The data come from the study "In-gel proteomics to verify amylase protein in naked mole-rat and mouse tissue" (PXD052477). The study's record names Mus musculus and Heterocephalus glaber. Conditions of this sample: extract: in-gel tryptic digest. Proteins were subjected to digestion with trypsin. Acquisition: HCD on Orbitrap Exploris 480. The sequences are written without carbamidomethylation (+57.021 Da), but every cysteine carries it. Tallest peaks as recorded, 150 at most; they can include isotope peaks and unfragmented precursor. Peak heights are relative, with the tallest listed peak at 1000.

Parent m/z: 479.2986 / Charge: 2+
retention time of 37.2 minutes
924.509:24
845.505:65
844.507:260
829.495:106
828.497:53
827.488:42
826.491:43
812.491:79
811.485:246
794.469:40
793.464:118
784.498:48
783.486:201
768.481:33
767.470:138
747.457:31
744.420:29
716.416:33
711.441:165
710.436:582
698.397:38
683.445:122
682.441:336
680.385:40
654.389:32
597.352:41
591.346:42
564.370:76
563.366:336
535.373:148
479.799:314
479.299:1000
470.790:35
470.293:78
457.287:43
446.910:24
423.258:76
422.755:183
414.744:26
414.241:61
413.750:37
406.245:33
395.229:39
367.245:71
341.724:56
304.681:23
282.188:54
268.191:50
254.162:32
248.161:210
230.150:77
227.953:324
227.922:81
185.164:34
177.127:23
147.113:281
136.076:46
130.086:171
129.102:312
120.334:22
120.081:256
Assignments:
120.081  F immonium
129.102  y(1)-H2O
130.086  y(1)-NH3
147.113  y(1)
230.150  y(2)-H2O
248.161  y(2)
254.162  internal-PR
282.188  b(5)++
367.245  b(3)
395.229  y(3)
406.245  b(7)++
413.750  y(7)-H2O++
414.241  y(7)-NH3++
414.744  y(7)-NH3++ iso1
422.755  y(7)++
423.258  y(7)++ iso1
470.293  parent-H2O++
470.790  parent-H2O++ iso1
479.299  parent++
479.799  parent++ iso1
535.373  a(5)
563.366  b(5)
564.370  b(5) iso1
591.346  y(5)
597.352  internal-PRPVF
682.441  a(6)
683.445  a(6) iso1
698.397  internal-PRPVFT
710.436  b(6)
711.441  b(6) iso1
747.457  y(6)
783.486  a(7)
793.464  b(7)-H2O
794.469  b(7)-H2O iso1
811.485  b(7)
812.491  b(7) iso1
826.491  y(7)-H2O
827.488  y(7)-H2O iso1
844.507  y(7)
845.505  y(7) iso1
ID: LPRPVFTK (confidence 99%)
PTMs: none; Cleavages seen: 6 of 7; Observed mass: 956.583 Da